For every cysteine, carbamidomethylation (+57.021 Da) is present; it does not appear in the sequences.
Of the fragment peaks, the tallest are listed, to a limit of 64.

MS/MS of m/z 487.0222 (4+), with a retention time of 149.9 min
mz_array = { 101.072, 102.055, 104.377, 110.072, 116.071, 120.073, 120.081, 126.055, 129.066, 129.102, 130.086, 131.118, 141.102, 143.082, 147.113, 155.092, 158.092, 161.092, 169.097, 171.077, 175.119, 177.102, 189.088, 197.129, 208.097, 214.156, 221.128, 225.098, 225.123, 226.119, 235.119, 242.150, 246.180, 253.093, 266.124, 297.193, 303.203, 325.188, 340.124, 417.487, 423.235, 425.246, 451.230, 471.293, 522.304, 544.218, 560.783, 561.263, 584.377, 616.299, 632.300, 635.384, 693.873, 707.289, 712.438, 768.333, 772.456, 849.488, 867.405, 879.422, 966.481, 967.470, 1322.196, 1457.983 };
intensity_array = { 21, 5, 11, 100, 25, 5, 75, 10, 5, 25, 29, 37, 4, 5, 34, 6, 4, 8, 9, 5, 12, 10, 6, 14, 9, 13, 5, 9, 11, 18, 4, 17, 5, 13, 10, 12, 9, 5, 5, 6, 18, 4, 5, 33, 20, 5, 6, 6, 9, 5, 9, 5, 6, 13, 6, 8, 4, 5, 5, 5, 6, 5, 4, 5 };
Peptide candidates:
1. LQLGFSHDVVHQLPAGVK: 99%
Modifications: none
Formula: C89H141N25O24
Calculated monoisotopic mass: 1944.0581 Da
Intensity explained: 60%
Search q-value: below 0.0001
From protein: Large ribosomal subunit protein uL6 (rplF, Q7WRA8)
Protein positions: 105-122
Species: Bordetella bronchiseptica
Measured neutral mass: 1944.060 Da
What each peak is: 101.072 is imm. Q, 110.072 is imm. H, 120.081 is imm. F, 129.066 is int. AG, 129.102 is y1-H2O, 130.086 is y1-NH3, 141.102 is int. PA-CO, 147.113 is y1, 169.097 is int. PA, 214.156 is a2, 225.098 is int. SH, 225.123 is b2-NH3, 226.119 is int. PAG, 242.150 is b2, 246.180 is y2, 253.093 is int. HD, 266.124 is int. HQ, 303.203 is y3, 325.188 is int. PAGV, 340.124 is int. SHD, 425.246 is y8^2, 451.230 is int. HDVV, 471.293 is y5, 584.377 is y6, 693.873 is y13^2, 712.438 is y7, 849.488 is y8

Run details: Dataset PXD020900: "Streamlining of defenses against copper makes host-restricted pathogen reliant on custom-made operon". Sample origin: Bordetella bronchiseptica. Experimental condition: material: cells; medium: Stainer-Scholte medium. The proteins were cleaved with trypsin. Note that the instrument was Q Exactive.